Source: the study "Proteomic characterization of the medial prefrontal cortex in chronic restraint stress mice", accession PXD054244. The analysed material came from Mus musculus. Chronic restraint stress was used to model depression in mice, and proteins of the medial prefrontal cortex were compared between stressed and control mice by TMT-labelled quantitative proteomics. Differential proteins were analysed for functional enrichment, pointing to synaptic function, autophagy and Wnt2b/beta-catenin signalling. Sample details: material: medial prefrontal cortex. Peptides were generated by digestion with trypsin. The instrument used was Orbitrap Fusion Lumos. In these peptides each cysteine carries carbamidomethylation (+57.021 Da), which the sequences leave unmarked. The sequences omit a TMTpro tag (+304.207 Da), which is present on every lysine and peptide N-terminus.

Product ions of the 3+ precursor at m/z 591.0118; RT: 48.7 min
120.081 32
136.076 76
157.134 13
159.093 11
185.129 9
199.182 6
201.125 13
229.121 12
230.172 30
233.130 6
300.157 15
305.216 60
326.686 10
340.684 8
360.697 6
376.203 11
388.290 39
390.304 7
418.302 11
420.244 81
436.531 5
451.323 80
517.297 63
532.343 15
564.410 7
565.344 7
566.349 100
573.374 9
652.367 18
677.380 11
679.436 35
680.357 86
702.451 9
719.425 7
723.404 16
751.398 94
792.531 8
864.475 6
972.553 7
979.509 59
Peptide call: DPYALDLIDK - 99%
Mods: only the fixed ones | Molecular formula: C69[13C]14H133N13[15N]4O24 | Cleavages seen: 9 of 9 | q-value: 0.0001 | Protein match: Cyclin-dependent kinase 9 (Cdk9, Q99J95)
Labelled peaks: [(566.349, "y2"), (751.398, "b4"), (680.357, "b3"), (420.244, "b1"), (451.323, "y1"), (136.076, "imm Y"), (517.297, "b2"), (305.216, "tag ion"), (979.509, "b6"), (679.436, "y3"), (652.367, "a3"), (723.404, "a4"), (300.157, "int ALD"), (157.134, "int AL-CO"), (201.125, "int LD-CO"), (229.121, "int LD"), (185.129, "int AL"), (864.475, "b5")]